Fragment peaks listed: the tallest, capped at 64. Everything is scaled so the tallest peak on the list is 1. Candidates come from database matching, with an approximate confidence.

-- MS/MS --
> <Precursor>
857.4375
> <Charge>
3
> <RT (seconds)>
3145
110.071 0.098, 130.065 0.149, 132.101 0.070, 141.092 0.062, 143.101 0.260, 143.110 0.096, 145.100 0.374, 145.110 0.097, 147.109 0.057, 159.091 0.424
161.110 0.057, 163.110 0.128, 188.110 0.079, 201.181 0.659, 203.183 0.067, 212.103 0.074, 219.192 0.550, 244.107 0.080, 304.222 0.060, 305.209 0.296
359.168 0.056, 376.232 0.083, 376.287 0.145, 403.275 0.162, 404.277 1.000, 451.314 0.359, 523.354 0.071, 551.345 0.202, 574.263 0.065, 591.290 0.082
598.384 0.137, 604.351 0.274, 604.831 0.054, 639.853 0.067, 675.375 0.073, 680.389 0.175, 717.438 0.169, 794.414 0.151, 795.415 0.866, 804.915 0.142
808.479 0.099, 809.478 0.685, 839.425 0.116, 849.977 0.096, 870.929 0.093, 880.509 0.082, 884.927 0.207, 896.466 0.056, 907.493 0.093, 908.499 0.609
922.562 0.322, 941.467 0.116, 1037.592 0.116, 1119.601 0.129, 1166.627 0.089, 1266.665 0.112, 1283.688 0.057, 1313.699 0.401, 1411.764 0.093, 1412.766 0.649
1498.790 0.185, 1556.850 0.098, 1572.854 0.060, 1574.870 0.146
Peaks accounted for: 132.101 y1 +L; 604.351 b3 +(+304.21)-AID; 717.438 b4 +I; 639.853 b10²⁺; 675.375 b11²⁺ +A; 804.915 b14²⁺ +SGD; 884.927 b15²⁺ +C(+57.02); 941.467 b16²⁺ +I; 110.071 Imm-H; 159.091 Imm-W; 305.209 tag ion
Match: (+304.21)-AIDIPAQGHAASGDC(+57.02)IVSGWGAL
Reliability: moderate, 75%
Other candidates: something else (very weak, 25%)
Measured neutral mass: 2569.291 Da

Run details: Organism: Penaeus vannamei. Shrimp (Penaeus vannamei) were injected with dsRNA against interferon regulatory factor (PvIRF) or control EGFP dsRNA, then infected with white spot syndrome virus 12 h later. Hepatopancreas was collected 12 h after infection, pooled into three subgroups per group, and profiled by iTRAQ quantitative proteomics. Experimental condition: material: hepatopancreas; treatment: white spot syndrome virus infection; time: 12 h post infection. Digestion of the proteins employed trypsin. The instrument was Q Exactive HF.